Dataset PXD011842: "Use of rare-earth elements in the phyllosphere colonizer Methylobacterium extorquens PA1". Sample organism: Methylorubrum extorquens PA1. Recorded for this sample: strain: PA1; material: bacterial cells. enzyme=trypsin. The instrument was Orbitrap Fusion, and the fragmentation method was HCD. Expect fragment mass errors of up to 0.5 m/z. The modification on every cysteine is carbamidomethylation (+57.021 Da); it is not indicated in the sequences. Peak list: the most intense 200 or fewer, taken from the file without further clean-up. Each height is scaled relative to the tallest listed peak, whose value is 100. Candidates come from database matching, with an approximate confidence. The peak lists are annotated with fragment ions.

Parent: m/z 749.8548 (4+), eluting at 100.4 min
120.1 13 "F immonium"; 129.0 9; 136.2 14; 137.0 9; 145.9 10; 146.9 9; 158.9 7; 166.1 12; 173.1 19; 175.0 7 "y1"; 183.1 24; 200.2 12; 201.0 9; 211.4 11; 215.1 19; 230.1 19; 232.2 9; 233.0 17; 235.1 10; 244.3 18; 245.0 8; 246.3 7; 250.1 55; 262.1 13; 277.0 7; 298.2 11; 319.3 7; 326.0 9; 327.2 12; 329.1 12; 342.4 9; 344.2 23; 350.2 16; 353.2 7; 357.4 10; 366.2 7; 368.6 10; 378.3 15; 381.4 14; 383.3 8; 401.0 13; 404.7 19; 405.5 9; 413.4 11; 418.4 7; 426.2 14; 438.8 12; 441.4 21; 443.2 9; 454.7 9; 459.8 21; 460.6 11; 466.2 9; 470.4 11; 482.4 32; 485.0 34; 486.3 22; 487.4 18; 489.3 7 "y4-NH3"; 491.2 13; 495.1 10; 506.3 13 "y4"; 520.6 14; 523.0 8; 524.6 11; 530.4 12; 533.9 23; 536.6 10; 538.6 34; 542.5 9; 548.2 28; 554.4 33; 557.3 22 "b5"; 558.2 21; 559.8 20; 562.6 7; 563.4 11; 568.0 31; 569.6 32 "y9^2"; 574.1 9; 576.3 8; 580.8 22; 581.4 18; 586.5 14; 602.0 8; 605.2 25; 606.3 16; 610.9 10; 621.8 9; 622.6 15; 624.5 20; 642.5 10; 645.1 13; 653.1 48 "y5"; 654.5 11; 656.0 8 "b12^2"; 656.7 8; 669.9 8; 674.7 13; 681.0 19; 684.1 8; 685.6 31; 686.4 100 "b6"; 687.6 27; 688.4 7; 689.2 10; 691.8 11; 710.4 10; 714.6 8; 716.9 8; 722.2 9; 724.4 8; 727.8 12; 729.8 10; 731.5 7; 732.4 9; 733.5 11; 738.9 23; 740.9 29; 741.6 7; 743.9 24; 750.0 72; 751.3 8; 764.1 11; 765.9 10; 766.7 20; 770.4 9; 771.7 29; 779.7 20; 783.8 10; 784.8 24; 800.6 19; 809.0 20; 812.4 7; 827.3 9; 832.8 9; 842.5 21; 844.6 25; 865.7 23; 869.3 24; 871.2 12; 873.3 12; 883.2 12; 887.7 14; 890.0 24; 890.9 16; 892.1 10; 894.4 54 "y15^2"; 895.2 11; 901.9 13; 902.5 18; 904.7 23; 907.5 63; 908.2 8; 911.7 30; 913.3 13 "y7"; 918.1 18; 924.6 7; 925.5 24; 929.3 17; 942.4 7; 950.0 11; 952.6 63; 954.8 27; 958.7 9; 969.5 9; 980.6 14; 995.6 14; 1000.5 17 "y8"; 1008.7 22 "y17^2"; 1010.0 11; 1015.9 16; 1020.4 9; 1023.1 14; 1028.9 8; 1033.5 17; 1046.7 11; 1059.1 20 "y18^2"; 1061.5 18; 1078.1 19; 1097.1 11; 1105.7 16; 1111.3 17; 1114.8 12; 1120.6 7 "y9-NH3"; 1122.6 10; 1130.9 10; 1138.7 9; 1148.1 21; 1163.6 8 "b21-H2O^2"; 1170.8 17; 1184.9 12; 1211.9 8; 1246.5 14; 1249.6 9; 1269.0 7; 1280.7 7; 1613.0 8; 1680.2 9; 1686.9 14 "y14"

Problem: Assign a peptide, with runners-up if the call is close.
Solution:
#1 VM[Oxidation]RPGEPPTLDTAEAMFHSLFFDSER	confident, 98%

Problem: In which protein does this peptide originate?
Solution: DNA-directed RNA polymerase subunit beta (rpoB, A9W8N8), residues 377 to 402.

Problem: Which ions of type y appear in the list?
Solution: y1, y4, y5, y7, y8, y9, y14, y15, y17 and y18.

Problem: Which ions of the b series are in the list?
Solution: b5, b6 and b12.

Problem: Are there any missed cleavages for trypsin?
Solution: It has none.